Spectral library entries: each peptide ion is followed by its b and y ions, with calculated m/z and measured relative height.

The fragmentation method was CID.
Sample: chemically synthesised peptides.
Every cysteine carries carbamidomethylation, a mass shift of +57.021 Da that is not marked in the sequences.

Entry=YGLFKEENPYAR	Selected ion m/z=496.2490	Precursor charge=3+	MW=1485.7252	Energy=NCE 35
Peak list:
175.119; 0.02 (y1)
221.092; 0.32 (b2)
246.156; 0.08 (y2)
253.640; 0.53 (y4++)
310.661; 0.07 (y5++)
334.176; 0.19 (b3)
369.695; 0.01 (b6++)
409.219; 0.20 (y3)
434.216; 0.10 (b7++)
439.704; 0.01 (y7++)
481.245; 0.10 (b4)
503.751; 0.12 (y8++)
506.272; 1.00 (y4)
539.764; 0.02 (b9++)
577.285; 0.77 (y9++)
609.340; 0.01 (b5)
620.315; 0.10 (y5)
621.295; 0.05 (b10++)
633.828; 0.76 (y10++)
662.338; 0.80 (y11++)
738.382; 0.02 (b6)
749.358; 0.02 (y6)
867.425; 0.12 (b7)
878.400; 0.04 (y7)
981.468; 0.17 (b8)

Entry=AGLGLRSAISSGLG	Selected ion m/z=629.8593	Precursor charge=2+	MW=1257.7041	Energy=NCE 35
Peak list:
189.123; 0.01 (y2)
246.145; 0.04 (y3)
299.171; 0.02 (b4)
333.177; 0.06 (y4)
412.255; 0.03 (b5)
420.209; 0.31 (y5)
507.291; 0.04 (b11++)
509.288; 0.04 (y11++)
533.293; 0.13 (y6)
535.801; 0.81 (b12++)
565.830; 0.04 (y12++)
568.357; 0.11 (b6)
592.343; 0.78 (b13++)
594.341; 0.05 (y13++)
604.330; 0.02 (y7)
655.389; 0.03 (b7)
691.362; 0.04 (y8)
726.426; 0.19 (b8)
839.510; 1.00 (b9)
847.463; 0.07 (y9)
926.542; 0.22 (b10)
960.547; 0.02 (y10)
1013.574; 0.16 (b11)
1017.569; 0.03 (y11)
1070.595; 0.42 (b12)

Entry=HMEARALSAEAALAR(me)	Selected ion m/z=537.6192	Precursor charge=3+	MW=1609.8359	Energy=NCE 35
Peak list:
189.135; 0.02 (y1)
260.172; 0.02 (y2)
269.107; 0.14 (b2)
313.147; 0.02 (b5++)
373.256; 0.04 (y3)
398.149; 0.03 (b3)
405.208; 0.04 (b7++)
444.293; 0.08 (y4)
448.724; 0.06 (b8++)
484.243; 0.08 (b9++)
493.785; 0.02 (y10++)
515.330; 0.14 (y5)
548.764; 0.09 (b10++)
571.836; 0.02 (y11++)
584.282; 0.11 (b11++)
607.354; 0.30 (y12++)
619.801; 0.11 (b12++)
644.373; 0.06 (y6)
671.875; 0.65 (y13++)
676.343; 0.03 (b13++)
711.862; 0.03 (b14++)
715.410; 0.03 (y7)
737.396; 1.00 (y14++)
802.442; 0.05 (y8)
809.409; 0.01 (b7)
986.563; 0.01 (y10)

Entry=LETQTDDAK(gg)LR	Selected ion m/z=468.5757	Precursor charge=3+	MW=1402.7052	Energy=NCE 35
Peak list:
175.119; 0.04 (y1)
243.134; 0.25 (b2)
265.674; 0.03 (y3++)
288.203; 0.20 (y2)
301.193; 0.11 (y4++)
344.182; 0.03 (b3)
358.706; 0.12 (y5++)
416.220; 0.04 (y6++)
530.341; 0.17 (y3)
558.762; 0.02 (b9++)
573.288; 0.02 (b5)
581.297; 1.00 (y9++)
601.378; 0.06 (y4)
645.818; 0.22 (y10++)
688.315; 0.02 (b6)
716.405; 0.06 (y5)
803.342; 0.04 (b7)
831.432; 0.02 (y6)
874.379; 0.02 (b8)
932.480; 0.07 (y7)

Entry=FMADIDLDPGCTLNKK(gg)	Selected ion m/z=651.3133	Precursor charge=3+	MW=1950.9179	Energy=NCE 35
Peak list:
252.150; 0.01 (y3++)
261.156; 0.02 (y1)
279.116; 0.11 (b2)
350.153; 0.04 (b3)
389.251; 0.02 (y2)
439.232; 0.01 (y6++)
465.180; 0.04 (b4)
503.294; 0.06 (y3)
516.269; 0.39 (y8++)
573.782; 0.08 (y9++)
578.264; 0.07 (b5)
616.378; 0.05 (y4)
630.324; 0.09 (y10++)
687.838; 0.20 (y11++)
693.291; 0.03 (b6)
717.425; 0.05 (y5)
744.380; 0.19 (y12++)
801.893; 0.25 (y13++)
806.375; 0.04 (b7)
837.412; 1.00 (y14++)
846.392; 0.02 (b15++)
902.932; 0.05 (y15++)
921.402; 0.13 (b8)
934.477; 0.01 (y7)
1031.530; 0.09 (y8)

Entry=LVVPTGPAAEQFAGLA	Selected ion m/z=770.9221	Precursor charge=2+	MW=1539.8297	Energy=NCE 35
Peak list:
312.228; 0.30 (b3)
478.266; 0.01 (y5)
510.329; 0.07 (b5)
567.350; 0.03 (b6)
606.325; 0.07 (y6)
735.440; 0.25 (b8)
806.404; 0.26 (y8)
935.520; 0.07 (b10)
974.494; 0.03 (y10)
1031.516; 0.14 (y11)
1063.578; 0.05 (b11)
1210.647; 0.05 (b12)
1229.616; 1.00 (y13)
1281.684; 0.09 (b13)
1338.705; 0.21 (b14)

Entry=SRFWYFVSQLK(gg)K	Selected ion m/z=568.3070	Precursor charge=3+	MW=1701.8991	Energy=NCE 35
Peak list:
244.140; 0.02 (b2)
315.700; 0.02 (y4++)
359.216; 0.30 (y5++)
370.679; 0.05 (b5++)
389.251; 0.23 (y2)
391.209; 0.03 (b3)
408.751; 0.17 (y6++)
444.214; 0.26 (b6++)
482.285; 0.12 (y7++)
493.748; 0.42 (b7++)
502.335; 0.40 (y3)
537.264; 0.14 (b8++)
577.288; 0.06 (b4)
601.293; 0.08 (b9++)
630.393; 0.26 (y4)
656.856; 0.02 (y9++)
657.835; 0.10 (b10++)
717.425; 1.00 (y5)
730.390; 0.05 (y10++)
740.352; 0.20 (b5)
778.904; 0.30 (b11++)
808.441; 0.01 (y11++)
816.494; 0.24 (y6)
887.420; 0.37 (b6)
963.562; 0.04 (y7)
986.488; 0.23 (b7)
1073.520; 0.02 (b8)
1201.579; 0.02 (b9)
1314.663; 0.01 (b10)

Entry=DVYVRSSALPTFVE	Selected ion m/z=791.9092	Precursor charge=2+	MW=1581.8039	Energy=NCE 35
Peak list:
247.129; 0.02 (y2)
394.197; 0.02 (y3)
592.298; 0.82 (y5)
603.330; 0.02 (y11++)
633.336; 0.03 (b5)
668.848; 0.14 (b12++)
684.862; 0.06 (y12++)
705.382; 0.18 (y6)
718.383; 0.50 (b13++)
720.367; 0.02 (b6)
776.419; 0.01 (y7)
807.400; 0.02 (b7)
878.437; 0.18 (b8)
950.483; 0.03 (y9)
991.521; 1.00 (b9)
1106.584; 0.03 (y10)
1189.621; 0.03 (b11)
1205.652; 0.02 (y11)
1336.690; 0.06 (b12)

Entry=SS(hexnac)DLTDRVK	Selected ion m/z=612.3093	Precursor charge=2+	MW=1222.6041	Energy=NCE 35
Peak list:
246.181; 0.06 (y2)
309.682; 0.01 (y5++)
366.224; 0.22 (y6++)
378.151; 0.02 (b2)
402.282; 1.00 (y3)
423.738; 0.29 (y7++)
489.722; 0.04 (b7++)
493.178; 0.18 (b3)
517.309; 0.15 (y4)
568.793; 0.05 (y8++)
618.357; 0.32 (y5)
731.441; 0.62 (y6)
822.336; 0.09 (b6)
846.468; 0.26 (y7)
978.437; 0.07 (b7)
1077.506; 0.28 (b8)

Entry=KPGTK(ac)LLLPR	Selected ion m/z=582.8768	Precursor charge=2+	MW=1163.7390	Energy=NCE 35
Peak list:
175.119; 0.01 (y1)
226.155; 0.10 (b2)
272.172; 0.13 (y2)
385.256; 0.13 (y3)
441.792; 0.01 (y7++)
470.303; 0.01 (y8++)
498.340; 0.07 (y4)
518.829; 1.00 (y9++)
554.330; 0.08 (b5)
611.424; 0.09 (y5)
667.414; 0.02 (b6)
780.498; 0.07 (b7)
781.529; 0.08 (y6)
882.577; 0.07 (y7)
893.582; 0.12 (b8)
939.599; 0.37 (y8)
990.635; 0.02 (b9)
1036.651; 0.27 (y9)

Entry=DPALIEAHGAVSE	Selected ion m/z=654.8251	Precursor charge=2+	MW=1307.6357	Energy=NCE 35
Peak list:
213.087; 0.03 (b2)
235.092; 0.33 (y2)
284.124; 0.11 (b3)
334.161; 0.08 (y3)
397.208; 0.19 (b4)
400.183; 0.05 (y8++)
424.219; 0.49 (b8++)
452.730; 0.02 (b9++)
462.219; 0.03 (y5)
488.248; 0.07 (b10++)
510.292; 0.24 (b5)
513.267; 0.06 (y10++)
537.783; 0.26 (b11++)
548.785; 0.02 (y11++)
581.299; 0.37 (b12++)
597.312; 0.12 (y12++)
599.278; 0.08 (y6)
639.335; 0.13 (b6)
670.315; 0.08 (y7)
710.372; 0.03 (b7)
799.358; 0.25 (y8)
847.431; 0.04 (b8)
904.452; 0.02 (b9)
912.442; 0.36 (y9)
975.489; 0.44 (b10)
1025.526; 0.05 (y10)
1074.558; 1.00 (b11)
1096.563; 0.01 (y11)
1161.590; 0.11 (b12)

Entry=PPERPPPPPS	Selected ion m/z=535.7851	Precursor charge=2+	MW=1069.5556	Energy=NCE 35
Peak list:
195.113; 0.04 (b2)
203.103; 0.06 (y2)
289.158; 0.09 (b5++)
300.155; 0.24 (y3)
324.155; 0.07 (b3)
337.685; 0.41 (b6++)
386.211; 1.00 (b7++)
397.208; 0.17 (y4)
434.737; 0.85 (b8++)
438.732; 0.06 (y8++)
480.257; 0.29 (b4)
483.264; 0.15 (b9++)
487.259; 0.82 (y9++)
494.261; 0.04 (y5)
577.309; 0.07 (b5)
591.314; 0.20 (y6)
674.362; 0.19 (b6)
747.415; 0.07 (y7)
771.415; 0.28 (b7)
868.468; 0.02 (b8)
876.457; 0.09 (y8)
973.510; 0.31 (y9)

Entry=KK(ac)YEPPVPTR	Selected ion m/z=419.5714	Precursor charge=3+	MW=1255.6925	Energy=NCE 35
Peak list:
187.113; 0.11 (y3++)
276.167; 0.02 (y2)
285.174; 0.07 (y5++)
296.160; 0.02 (b4++)
333.700; 0.49 (y6++)
344.687; 0.28 (b5++)
373.219; 1.00 (y3)
393.213; 0.47 (b6++)
442.747; 1.00 (b7++)
462.271; 0.02 (b3)
472.288; 0.07 (y4)
491.274; 0.01 (b8++)
569.341; 0.19 (y5)
591.314; 0.30 (b4)
666.393; 0.01 (y6)
688.366; 0.12 (b5)
884.488; 0.04 (b7)

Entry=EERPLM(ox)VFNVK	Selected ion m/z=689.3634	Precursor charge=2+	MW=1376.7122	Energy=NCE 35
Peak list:
246.181; 0.05 (y2)
360.224; 0.06 (y3)
415.194; 0.12 (b3)
436.221; 0.02 (b7++)
482.270; 0.03 (y8++)
507.293; 0.10 (y4)
509.755; 0.04 (b8++)
512.246; 0.01 (b4)
560.321; 0.21 (y9++)
566.776; 0.19 (b9++)
606.361; 0.08 (y5)
616.311; 0.22 (b10++)
625.330; 1.00 (b5)
753.396; 0.04 (y6)
772.366; 0.10 (b6)
866.480; 0.01 (y7)
871.434; 0.19 (b7)
963.533; 0.17 (y8)
1018.503; 0.20 (b8)
1132.546; 0.20 (b9)
1231.614; 0.28 (b10)